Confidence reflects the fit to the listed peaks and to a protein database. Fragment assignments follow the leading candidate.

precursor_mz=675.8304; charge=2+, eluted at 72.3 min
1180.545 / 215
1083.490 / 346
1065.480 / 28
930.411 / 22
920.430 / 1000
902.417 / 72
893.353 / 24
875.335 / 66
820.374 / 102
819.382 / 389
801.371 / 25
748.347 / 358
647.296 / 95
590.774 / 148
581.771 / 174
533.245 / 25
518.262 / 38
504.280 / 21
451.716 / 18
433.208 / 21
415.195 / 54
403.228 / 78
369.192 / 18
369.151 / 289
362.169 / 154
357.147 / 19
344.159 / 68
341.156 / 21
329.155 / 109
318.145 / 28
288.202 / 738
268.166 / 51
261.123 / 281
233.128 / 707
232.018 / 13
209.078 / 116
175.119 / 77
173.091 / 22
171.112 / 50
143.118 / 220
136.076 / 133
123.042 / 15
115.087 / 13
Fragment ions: 136.076 [imm. Y]; 143.118 [a2]; 171.112 [b2]; 173.091 [internal-TA]; 175.119 [y1]; 233.128 [internal-PY-28]; 261.123 [internal-PY]; 268.166 [b3]; 288.202 [y2]; 344.159 [internal-PYT-18]; 362.169 [internal-PYT]; 403.228 [y3]; 433.208 [internal-PYTA]; 451.716 [y8-18(2+)]; 533.245 [y9-18(2+)]; 581.771 [y10-18(2+)]; 590.774 [y10(2+)]; 647.296 [y5]; 748.347 [y6]; 801.371 [y7-18]; 819.382 [y7]; 902.417 [y8-18]; 920.430 [y8]; 930.411 [b9-18]; 1065.480 [y9-18]; 1083.490 [y9]; 1180.545 [y10]
Suggested sequence: GLPYTATEDDIR [confident, 99%]
Molecular formula: C58H91N15O22
Theoretical neutral mass: 1349.6463 Da
Precursor mass error: -0.0 ppm
Bond coverage: 9 of 11
Source protein: RRM domain-containing protein (CHLRE_04g219950v5, A0A2K3DU90)
Residues: 44-55
Organism: Chlamydomonas reinhardtii
Precursor neutral mass: 1349.646 Da
Residues the ladder does not order: G1-L2, E8-D9

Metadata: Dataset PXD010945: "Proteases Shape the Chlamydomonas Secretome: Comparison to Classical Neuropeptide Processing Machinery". Taxonomy: Chlamydomonas reinhardtii. The protease used was trypsin. Mass spectrometer: Orbitrap Fusion.